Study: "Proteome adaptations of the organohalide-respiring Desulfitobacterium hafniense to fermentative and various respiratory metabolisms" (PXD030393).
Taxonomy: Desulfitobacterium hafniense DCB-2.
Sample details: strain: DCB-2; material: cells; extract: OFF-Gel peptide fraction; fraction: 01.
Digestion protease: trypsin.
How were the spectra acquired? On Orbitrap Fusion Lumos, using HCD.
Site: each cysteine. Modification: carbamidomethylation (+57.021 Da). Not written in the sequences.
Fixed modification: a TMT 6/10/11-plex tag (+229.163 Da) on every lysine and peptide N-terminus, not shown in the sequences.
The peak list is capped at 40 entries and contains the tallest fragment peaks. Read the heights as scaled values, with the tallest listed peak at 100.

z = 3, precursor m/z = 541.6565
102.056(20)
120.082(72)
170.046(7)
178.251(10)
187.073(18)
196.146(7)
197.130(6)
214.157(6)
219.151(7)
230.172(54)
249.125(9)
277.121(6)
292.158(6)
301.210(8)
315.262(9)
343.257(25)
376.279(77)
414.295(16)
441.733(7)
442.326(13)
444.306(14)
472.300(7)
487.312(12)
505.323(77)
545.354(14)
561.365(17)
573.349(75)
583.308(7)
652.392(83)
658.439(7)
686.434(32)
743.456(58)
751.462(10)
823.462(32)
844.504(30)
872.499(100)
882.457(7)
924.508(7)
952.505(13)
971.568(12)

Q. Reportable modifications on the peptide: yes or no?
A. No, there is none to report.

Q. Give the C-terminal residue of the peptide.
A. Lysine, symbol K.

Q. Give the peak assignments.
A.
mz,ion
102.056,Imm-E
120.082,Imm-F
187.073,int. GE
230.172,tag ion
249.125,int. FE-CO
277.121,int. FE
315.262,a(1)+
343.257,b(1)+
376.279,y(1)+
444.306,b(2)+
487.312,y(2)-H2O+
505.323,y(2)+
545.354,a(3)+
573.349,b(3)+
652.392,y(3)+
658.439,a(4)+
686.434,b(4)+
743.456,b(5)+
751.462,y(4)+
844.504,a(6)+
872.499,b(6)+
971.568,b(7)+

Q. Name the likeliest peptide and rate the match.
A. LTEIGEVFEK
Assignment confidence: 0.99

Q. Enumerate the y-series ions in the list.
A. y1, y2, y3 and y4.

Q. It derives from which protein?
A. MgtC/SapB transporter (Dhaf_2643, B8FW57), residues 155 to 164.